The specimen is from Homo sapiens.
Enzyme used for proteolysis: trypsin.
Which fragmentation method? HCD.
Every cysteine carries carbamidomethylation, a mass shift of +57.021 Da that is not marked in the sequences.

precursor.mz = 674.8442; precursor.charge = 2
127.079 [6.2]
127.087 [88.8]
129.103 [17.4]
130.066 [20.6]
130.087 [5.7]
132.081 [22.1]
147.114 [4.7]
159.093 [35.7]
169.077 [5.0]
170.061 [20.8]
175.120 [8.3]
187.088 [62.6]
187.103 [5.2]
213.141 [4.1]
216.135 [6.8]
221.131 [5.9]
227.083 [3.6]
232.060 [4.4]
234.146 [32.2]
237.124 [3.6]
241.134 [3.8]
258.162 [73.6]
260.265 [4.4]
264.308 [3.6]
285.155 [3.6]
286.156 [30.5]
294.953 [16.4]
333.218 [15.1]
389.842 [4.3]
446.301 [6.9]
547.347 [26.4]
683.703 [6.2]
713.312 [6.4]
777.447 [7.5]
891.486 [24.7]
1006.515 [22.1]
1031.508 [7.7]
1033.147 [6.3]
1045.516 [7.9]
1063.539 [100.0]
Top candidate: VWGN[Deamidated]NTETLVSK
Chance of being right: 0.98
Not ruled out: n/a
PTMs: deamidation on N4 | Molecular formula: C59H93N15O21 | Mass error: +5.0 ppm | Matched intensity: 56% | Backbone bonds with an ion: 9 of 11 | Species: Homo sapiens | Precursor neutral mass: 1347.674 Da
Identified fragments: 129.103 is y1-H2O, 130.087 is y1-NH3, 147.114 is y1, 159.093 is imm W, 216.135 is y2-H2O, 234.146 is y2, 258.162 is a2, 286.156 is b2, 333.218 is y3, 446.301 is y4, 547.347 is y5, 777.447 is y7, 891.486 is y8, 1006.515 is y9, 1045.516 is y10-H2O, 1063.539 is y10